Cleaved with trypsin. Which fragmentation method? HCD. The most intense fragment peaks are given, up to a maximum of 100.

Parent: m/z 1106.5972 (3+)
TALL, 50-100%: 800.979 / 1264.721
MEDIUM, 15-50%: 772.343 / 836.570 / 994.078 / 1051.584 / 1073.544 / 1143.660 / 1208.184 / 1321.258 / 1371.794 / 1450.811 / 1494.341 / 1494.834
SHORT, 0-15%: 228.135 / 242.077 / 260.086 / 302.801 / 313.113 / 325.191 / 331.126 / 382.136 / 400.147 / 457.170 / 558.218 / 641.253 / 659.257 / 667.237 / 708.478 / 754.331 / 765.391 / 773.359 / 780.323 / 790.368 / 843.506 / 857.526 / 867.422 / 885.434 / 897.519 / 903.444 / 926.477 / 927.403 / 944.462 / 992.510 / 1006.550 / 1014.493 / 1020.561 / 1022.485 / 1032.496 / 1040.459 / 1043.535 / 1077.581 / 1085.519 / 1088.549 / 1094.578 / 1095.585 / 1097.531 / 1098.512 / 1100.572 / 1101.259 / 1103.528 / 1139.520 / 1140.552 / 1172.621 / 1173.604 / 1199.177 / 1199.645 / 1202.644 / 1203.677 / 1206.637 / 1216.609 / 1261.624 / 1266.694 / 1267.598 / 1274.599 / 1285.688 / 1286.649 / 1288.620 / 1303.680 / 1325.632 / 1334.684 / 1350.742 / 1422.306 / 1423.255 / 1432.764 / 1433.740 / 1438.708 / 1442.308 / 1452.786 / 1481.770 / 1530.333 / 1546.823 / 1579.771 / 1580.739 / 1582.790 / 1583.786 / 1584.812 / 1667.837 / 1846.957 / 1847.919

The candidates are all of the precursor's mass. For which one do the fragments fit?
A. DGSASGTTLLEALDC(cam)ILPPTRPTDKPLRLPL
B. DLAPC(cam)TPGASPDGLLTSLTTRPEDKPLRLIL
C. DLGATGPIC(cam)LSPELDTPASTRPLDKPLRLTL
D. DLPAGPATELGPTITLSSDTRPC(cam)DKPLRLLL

The answer is A. The b and y ions that match come to 21 for A, 0 for B, 2 for C and 1 for D.

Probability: 99%
Fragment assignments: b3-H2O 242.08, b3 260.09, b4-H2O 313.11, b4 331.13, b5-H2O 400.15, b6-H2O 457.17, b7-H2O 558.22, b8-H2O 659.26, y6 708.48, b9-H2O 772.34, b9 790.37, y14++ 800.98, y7 836.57, y15++ 857.53, b10-H2O 885.43, b10 903.44, y17++ 994.08, b11-H2O 1014.49, b11 1032.50, y18++ 1051.58, b12-H2O 1085.52, prec-H2O+++ 1100.57, b12 1103.53, y20++ 1143.66, y21-H2O++ 1199.18, y21-NH3++ 1199.65, y21++ 1208.18, b13 1216.61, y22++ 1264.72, y23++ 1321.26, y24++ 1371.79, y25++ 1422.31, y26-NH3++ 1442.31, y26++ 1450.81, y27++ 1494.34, y27++ 13C 1494.83, b30-H2O++ 1584.81